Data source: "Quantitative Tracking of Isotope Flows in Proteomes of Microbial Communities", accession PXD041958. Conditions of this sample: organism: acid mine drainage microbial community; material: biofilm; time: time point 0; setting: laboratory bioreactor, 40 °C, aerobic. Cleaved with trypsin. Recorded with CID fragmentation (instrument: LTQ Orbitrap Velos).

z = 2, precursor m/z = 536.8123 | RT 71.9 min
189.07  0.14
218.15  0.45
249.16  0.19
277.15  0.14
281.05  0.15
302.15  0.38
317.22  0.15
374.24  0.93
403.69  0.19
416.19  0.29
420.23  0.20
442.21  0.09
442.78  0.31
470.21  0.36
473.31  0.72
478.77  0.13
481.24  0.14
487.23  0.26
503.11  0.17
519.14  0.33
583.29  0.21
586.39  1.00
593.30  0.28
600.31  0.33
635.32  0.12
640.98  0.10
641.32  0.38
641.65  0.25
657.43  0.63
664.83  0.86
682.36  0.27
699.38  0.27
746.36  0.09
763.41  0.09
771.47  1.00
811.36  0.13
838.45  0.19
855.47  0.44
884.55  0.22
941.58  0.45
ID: MGLNALVGVAK - near certain
Mods: none
Precursor mass error: -0.9 ppm
Intensity explained: 69%
Backbone bonds with an ion: 9 of 10
Ion assignments:
- 189.07: b2
- 218.15: y2
- 302.15: b3
- 317.22: y3
- 374.24: y4
- 416.19: b4
- 442.78: y9++
- 470.21: b5-NH3
- 473.31: y5
- 487.23: b5
- 583.29: b6-NH3
- 586.39: y6
- 600.31: b6
- 657.43: y7
- 682.36: b7-NH3
- 699.38: b7
- 771.47: y8
- 838.45: b9-NH3
- 855.47: b9
- 884.55: y9
- 941.58: y10